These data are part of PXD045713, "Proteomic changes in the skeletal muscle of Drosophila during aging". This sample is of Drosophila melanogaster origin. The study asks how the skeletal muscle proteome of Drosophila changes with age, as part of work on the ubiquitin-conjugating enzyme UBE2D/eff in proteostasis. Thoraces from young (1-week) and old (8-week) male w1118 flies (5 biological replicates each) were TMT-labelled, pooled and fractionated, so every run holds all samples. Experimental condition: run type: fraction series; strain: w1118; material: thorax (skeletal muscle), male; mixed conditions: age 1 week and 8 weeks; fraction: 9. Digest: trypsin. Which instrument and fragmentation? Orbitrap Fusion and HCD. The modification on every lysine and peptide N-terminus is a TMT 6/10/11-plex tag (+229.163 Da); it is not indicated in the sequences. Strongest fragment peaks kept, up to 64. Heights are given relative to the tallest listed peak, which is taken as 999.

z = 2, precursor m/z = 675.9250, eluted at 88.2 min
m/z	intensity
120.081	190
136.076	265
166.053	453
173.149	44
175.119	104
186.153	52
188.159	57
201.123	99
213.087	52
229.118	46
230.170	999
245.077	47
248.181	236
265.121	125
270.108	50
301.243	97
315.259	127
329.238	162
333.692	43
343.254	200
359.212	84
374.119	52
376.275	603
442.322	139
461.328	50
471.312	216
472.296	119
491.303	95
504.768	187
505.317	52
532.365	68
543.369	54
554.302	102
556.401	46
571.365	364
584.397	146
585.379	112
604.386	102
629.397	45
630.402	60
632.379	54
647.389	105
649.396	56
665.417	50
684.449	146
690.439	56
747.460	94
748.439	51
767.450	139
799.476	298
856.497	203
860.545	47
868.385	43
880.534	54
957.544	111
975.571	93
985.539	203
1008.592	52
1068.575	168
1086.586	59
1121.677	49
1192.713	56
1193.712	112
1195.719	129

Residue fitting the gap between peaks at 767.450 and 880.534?
The observed gap, 113.084, agrees with the residue mass of leucine or isoleucine (L/I), 113.084.

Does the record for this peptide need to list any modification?
The answer is no.

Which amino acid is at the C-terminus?
Lysine (K)

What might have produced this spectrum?
  LQIYLDK [99%]

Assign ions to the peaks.
- 136.076: immonium Y
- 230.170: intact tag
- 315.259: a1
- 343.254: b1
- 376.275: y1
- 471.312: b2
- 491.303: y2
- 556.401: a3
- 584.397: b3
- 604.386: y3
- 747.460: b4
- 767.450: y4
- 860.545: b5
- 880.534: y5
- 975.571: b6
- 1008.592: y6

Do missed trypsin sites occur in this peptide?
Missed cleavages: none.

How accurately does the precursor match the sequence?
That is an error of +2.2 ppm, since the calculated m/z is 675.9235.